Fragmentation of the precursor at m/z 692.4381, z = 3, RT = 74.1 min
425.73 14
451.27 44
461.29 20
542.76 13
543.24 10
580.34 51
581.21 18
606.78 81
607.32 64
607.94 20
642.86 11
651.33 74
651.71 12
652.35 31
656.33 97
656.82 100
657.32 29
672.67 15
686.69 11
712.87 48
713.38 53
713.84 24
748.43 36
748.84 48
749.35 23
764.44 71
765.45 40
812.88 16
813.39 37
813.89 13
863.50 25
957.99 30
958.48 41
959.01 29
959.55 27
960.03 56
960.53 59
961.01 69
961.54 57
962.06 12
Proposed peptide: [TMTpro]-K[TMTpro]LAYQVLAEK[TMTpro]
Assignment confidence: confident
Competing matches: none in contention
Modifications: a TMTpro tag on the N-terminus, a TMTpro tag on K1 and a TMTpro tag on K10
Formula: C78[13C]21H166N16[15N]6O24
Monoisotopic mass: 2074.2972 Da
Matched intensity: 46%
Source protein: Condensin complex subunit 3 (NCAPG, Q9BPX3)
Protein positions: 226-235
Residues whose order the peaks leave open: K1-L2
Peak identities: 451.27 is y1 | 580.34 is y2 | 651.33 is y3 | 764.44 is y4 | 863.50 is y5 | 425.73 is b2++ | 461.29 is b3++ | 542.76 is b4++ | 606.78 is b5++ | 656.82 is b6++ | 713.38 is b7++ | 748.84 is b8++ | 813.39 is b9++ | 686.69 is precursor-H2O+++ | 581.21 is y2 iso1 | 765.45 is y4 iso1

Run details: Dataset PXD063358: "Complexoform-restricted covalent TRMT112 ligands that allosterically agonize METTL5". The sample was taken from Homo sapiens. Sample conditions: strain: Ramos; material: cells; extract: streptavidin enrichment of probe-labelled proteins (protein-directed ABPP); method: TMT multiplex, MS3, Orbitrap; multiplexed conditions: DMSO or competitors FWG-1A, FWG-1B, FWG-2A, FWG-2B (50 µM, 3 h) followed by alkyne probes FWG-3A, FWG-3B, FWG-4A, FWG-4B (10 µM, 1 h); fraction: 10. The digestion used trypsin. Fragmentation mode: CID. Fragment masses are of low resolution, good to about 0.5 m/z.